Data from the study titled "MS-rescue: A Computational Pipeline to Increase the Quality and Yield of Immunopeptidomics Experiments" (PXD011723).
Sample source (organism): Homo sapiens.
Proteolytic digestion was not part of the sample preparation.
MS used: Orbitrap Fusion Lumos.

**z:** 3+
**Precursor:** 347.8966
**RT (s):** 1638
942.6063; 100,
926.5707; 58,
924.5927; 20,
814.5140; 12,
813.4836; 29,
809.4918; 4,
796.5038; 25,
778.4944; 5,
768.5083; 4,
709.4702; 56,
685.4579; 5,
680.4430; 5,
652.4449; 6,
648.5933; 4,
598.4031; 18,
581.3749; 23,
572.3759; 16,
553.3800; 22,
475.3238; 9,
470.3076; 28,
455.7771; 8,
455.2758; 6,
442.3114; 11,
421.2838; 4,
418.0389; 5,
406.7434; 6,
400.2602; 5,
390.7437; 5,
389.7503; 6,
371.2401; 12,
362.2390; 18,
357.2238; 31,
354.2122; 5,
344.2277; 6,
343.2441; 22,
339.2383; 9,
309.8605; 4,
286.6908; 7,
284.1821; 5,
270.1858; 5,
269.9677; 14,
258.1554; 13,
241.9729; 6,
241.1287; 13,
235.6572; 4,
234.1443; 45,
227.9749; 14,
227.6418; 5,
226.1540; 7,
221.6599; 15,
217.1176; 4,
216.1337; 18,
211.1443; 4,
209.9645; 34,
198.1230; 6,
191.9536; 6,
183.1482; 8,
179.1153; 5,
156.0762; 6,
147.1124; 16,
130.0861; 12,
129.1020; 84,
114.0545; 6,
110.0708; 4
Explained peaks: 147.1124 y1 +K, 234.1443 y2 +S, 362.2390 y3 +K, 475.3238 y4 +L, 572.3759 y5 +P, 286.6908 y5(2+), 685.4579 y6 +I, 421.2838 y7(2+) +R, 942.6063 y8 +T, 357.2238 b3 +VTR, 179.1153 b3(2+), 470.3076 b4 +I, 235.6572 b4(2+), 284.1821 b5(2+) +P, 680.4430 b6 +L, 129.1020 y1-H2O, 130.0861 y1-NH3, 216.1337 y2-H2O, 217.1176 y2-NH3, 344.2277 y3-H2O, 924.5927 y8-H2O, 442.3114 a4, 652.4449 a6, 339.2383 internal PLK, 371.2401 internal TRI
Peptide matches:
#1 VTRIPLKSK - firm, 99%
Modifications: none; Calculated mass: 1040.6706 Da; Intensity explained: 49%; Bond coverage: 8 of 8; Organism: Homo sapiens; Order not fixed by the main ion series: none